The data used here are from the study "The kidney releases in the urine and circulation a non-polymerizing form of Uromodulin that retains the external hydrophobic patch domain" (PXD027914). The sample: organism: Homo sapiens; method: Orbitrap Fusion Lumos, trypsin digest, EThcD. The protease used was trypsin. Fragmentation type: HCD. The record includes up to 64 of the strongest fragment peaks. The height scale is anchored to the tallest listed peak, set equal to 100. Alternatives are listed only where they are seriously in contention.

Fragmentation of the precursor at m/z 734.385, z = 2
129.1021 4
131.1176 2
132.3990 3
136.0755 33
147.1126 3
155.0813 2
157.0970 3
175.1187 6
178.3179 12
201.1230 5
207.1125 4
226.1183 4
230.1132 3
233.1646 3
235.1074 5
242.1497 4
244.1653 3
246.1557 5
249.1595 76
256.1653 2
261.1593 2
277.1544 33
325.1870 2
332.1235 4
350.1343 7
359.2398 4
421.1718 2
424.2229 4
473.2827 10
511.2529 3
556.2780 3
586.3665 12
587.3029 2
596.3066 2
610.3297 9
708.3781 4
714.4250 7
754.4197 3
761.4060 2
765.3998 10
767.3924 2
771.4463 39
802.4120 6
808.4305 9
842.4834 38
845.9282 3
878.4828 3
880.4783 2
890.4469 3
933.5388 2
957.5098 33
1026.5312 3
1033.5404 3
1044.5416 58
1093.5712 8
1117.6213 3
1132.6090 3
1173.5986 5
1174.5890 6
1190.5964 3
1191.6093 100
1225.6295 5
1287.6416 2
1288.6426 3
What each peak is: 1191.6093 y(11)+ | 249.1595 a(2)+ | 1044.5416 y(10)+ | 771.4463 y(7)+ | 842.4834 y(8)+ | 277.1544 b(2)+ | 136.0755 imm Y | 957.5098 y(9)+ | 586.3665 y(5)+ | 473.2827 y(4)+ | 350.1343 FSD internal | 714.4250 y(6)+ | 175.1187 y(1)+ | 1174.5890 y(11)-NH3+ | 246.1557 y(2)+ | 235.1074 FS internal | 1173.5986 y(11)-H2O+ | 242.1497 QL internal | 359.2398 y(3)+ | 207.1125 FS-CO internal | 424.2229 b(3)+ | 332.1235 FSD-H2O internal | 754.4197 y(7)-NH3+ | 1026.5312 y(10)-H2O+ | 511.2529 b(4)+ | 233.1646 IF-CO internal | 596.3066 y(11)++ | 261.1593 IF internal | 587.3029 y(11)-H2O++ | 421.1718 FSDA internal
Possible identities:
1) YIFSDAGQLNLAR - more likely than not, 65%
2) YIFSDAGQINLAR - less likely, 35%